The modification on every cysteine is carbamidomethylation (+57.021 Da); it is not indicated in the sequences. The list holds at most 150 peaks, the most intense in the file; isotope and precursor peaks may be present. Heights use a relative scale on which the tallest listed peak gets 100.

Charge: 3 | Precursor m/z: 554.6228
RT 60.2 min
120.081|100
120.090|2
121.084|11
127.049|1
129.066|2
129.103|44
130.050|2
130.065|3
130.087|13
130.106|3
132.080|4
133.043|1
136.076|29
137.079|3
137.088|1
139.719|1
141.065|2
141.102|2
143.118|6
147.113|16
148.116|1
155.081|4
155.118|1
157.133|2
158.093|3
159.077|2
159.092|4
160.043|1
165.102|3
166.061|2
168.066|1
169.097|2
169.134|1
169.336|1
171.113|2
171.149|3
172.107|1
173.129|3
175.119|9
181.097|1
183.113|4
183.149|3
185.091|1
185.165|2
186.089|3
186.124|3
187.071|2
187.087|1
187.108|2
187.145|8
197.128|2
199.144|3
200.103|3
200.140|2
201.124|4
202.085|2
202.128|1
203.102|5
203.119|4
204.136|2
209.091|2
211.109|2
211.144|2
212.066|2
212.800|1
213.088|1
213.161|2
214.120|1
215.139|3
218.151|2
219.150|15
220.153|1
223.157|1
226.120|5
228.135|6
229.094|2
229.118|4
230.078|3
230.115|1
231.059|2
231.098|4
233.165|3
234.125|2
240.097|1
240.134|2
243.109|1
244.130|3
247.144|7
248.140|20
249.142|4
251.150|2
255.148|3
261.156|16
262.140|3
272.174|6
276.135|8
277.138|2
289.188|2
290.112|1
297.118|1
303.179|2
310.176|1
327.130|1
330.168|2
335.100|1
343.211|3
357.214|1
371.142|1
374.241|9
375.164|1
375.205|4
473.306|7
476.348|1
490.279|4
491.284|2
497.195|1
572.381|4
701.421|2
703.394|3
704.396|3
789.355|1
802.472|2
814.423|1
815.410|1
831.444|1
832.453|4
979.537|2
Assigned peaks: 147.113 y1, 261.156 y2, 374.241 y3, 473.306 y4, 572.381 y5, 701.421 y6, 802.472 y7, 247.144 b2, 375.205 b3, 789.355 b7, 129.103 y1-H2O, 130.087 y1-NH3, 244.130 y2-NH3, 357.214 y3-NH3, 219.150 a2, 330.168 internal-TEV, 120.081 imm F, 121.084 imm F iso1, 148.116 y1 iso1, 220.153 a2 iso1
Possible peptides:
  VFQANNDATEVVLNK (99%)
Modifications: none
Elemental formula: C72H116N20O25
Mass error: +2.7 ppm
Source protein: Neuropilin-2 (NRP2, O60462)
Position in protein: 383-397
Neutral mass: 1660.847 Da
Stretches of unproven order: V1-F2, A4-D7

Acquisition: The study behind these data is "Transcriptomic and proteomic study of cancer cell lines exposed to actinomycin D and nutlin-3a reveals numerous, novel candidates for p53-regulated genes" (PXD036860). Sample from Homo sapiens. Sample conditions: strain: A549; time: 48 h; medium: DMEM + 10% FBS 24 h, then serum-free DMEM 24 h. The proteins were cleaved with trypsin. Fragment spectra were generated by HCD and measured on Q Exactive.